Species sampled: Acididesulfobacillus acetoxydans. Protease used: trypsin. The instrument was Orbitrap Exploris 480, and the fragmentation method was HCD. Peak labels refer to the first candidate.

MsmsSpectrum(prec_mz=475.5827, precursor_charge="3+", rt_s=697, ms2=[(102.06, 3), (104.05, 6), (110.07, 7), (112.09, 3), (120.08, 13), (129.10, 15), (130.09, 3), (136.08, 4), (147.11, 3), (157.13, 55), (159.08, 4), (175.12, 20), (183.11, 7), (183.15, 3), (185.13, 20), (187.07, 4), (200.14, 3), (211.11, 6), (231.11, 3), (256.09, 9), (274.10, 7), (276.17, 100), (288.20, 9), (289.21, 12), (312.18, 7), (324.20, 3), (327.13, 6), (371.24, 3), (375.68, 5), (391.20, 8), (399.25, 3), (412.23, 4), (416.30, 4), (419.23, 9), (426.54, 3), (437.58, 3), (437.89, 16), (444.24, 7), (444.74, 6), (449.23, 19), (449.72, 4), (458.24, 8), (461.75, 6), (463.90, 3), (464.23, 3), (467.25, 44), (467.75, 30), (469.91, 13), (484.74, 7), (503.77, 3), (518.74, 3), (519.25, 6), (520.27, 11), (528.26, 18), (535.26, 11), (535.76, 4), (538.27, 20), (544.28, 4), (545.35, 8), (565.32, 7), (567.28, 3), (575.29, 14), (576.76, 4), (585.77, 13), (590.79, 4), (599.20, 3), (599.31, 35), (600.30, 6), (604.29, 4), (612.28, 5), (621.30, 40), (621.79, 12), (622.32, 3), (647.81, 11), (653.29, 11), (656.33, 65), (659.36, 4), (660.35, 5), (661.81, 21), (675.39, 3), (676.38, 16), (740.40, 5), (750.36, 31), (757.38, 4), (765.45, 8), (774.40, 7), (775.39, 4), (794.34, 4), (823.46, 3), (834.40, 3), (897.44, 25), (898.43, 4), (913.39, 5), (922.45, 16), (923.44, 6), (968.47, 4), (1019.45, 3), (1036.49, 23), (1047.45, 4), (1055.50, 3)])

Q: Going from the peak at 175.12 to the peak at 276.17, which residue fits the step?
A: Difference 101.05, in line with threonine (T) (residue mass 101.05).

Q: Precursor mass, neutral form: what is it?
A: Neutral mass: 1423.726 Da; formula: (m/z − 1.00728) × 3.

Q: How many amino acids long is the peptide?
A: The peptide has 11 residues.

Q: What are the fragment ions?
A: y1 +R 175.12 | y2 +T 276.17 | y3 +D 391.20 | y4 +F 538.27 | y5 +D 653.29 | y6(2+) +P 375.68 | y8(2+) +RY 535.26 | y9(2+) +K 599.31 | y10(2+) +N 656.33 | y10(3+) 437.89 | b5 675.39 | b7(2+) +PD 444.24 | b9(2+) +FD 575.29 | y9-17(2+) 590.79 | y10-17(2+) 647.81 | b2-17 211.11 | a2 200.14 | precursor-17(3+) 469.91 | internal-NKR 399.25 | immonium R-17 112.09 | immonium F 120.08 | immonium Y 136.08

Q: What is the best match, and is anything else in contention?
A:
- LNKRYPDFDTR: confident